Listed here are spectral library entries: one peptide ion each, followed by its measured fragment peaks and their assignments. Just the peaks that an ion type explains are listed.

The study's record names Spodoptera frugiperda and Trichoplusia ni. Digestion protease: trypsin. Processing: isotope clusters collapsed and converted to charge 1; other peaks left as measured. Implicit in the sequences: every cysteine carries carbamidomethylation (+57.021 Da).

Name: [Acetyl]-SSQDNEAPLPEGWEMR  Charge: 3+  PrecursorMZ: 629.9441
175.119 2 (y1),
183.149 2 (PL-CO internal),
198.087 1 (SQ-H2O internal),
199.071 1 (b2-H2O),
199.108 4 (PE-CO internal),
211.144 2 (PL internal),
216.099 5 (SQ internal),
227.102 5 (PE internal),
230.077 1 (DN internal),
306.161 4 (y2),
430.159 1 (DNEA internal),
574.211 2 (b5),
678.304 21 (y5),
685.253 2 (b6-H2O),
703.249 11 (b6),
774.293 2 (b7),
807.352 16 (y6),
904.400 100 (y7),
1017.495 4 (y8),
1114.542 21 (y9)
Reliability: 0.99

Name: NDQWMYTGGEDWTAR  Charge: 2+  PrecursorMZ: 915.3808
175.119 8 (y1),
230.077 13 (b2),
340.125 4 (b3-H2O),
341.109 9 (b3-NH3),
358.135 46 (b3),
533.284 29 (y4),
544.212 20 (b4),
648.315 10 (y5),
834.378 8 (y7),
891.397 46 (y8),
992.442 68 (y9),
1155.504 100 (y10),
1286.545 87 (y11),
1472.632 48 (y12)
Reliability: 0.99

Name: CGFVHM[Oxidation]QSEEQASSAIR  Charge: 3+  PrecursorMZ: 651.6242
120.081 7 (immonium F),
133.043 11 (a1),
175.119 18 (y1),
218.060 19 (b2),
357.698 10 (y7-H2O 2+),
359.241 11 (y3),
365.129 28 (b3),
446.273 30 (y4),
533.305 100 (y5),
601.255 12 (b5),
604.343 99 (y6),
715.377 18 (y7-NH3),
732.401 62 (y7),
748.295 12 (b6),
843.432 18 (y8-H2O),
861.443 48 (y8),
876.350 22 (b7),
945.368 16 (b8-H2O),
963.381 25 (b8),
972.481 7 (y9-H2O),
990.482 19 (y9),
1028.426 7 (b9-CH4SO),
1074.413 10 (b9-H2O),
1077.510 18 (y10),
1092.427 28 (b9),
1157.474 7 (b10-CH4SO),
1221.464 33 (b10)
Reliability: 0.99

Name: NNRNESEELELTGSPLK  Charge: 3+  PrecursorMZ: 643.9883
129.103 4 (y1-H2O),
147.113 5 (y1),
183.149 4 (PL-CO internal),
197.128 4 (LT-H2O internal),
211.145 3 (PL internal),
215.138 5 (LT internal),
243.135 10 (EL internal),
260.198 3 (y2),
357.251 26 (y3),
444.284 4 (y4),
478.194 3 (b8-H2O 2+),
501.304 28 (y5),
602.351 54 (y6),
608.264 4 (b10 2+),
628.279 13 (b5),
697.426 4 (y7-H2O),
698.294 4 (b6-NH3),
715.315 7 (b6),
715.438 52 (y7),
826.465 11 (y8-H2O),
844.351 15 (b7),
945.408 6 (a8),
957.567 11 (y9),
973.404 100 (b8),
1086.485 10 (b9),
1215.523 23 (b10)
Reliability: 0.99

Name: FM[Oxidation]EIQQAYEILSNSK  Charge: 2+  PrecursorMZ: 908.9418
120.080 16 (immonium F),
136.076 12 (immonium Y),
231.113 11 (b2-CH4SO),
295.112 68 (b2),
348.189 15 (y3),
360.158 13 (b3-CH4SO),
406.141 12 (b3-H2O),
424.156 100 (b3),
435.220 62 (y4),
548.304 51 (y5),
790.437 16 (y7),
1024.529 13 (y9),
1263.639 41 (y11-NH3),
1280.636 49 (y11),
1522.782 21 (y13)
Reliability: 0.99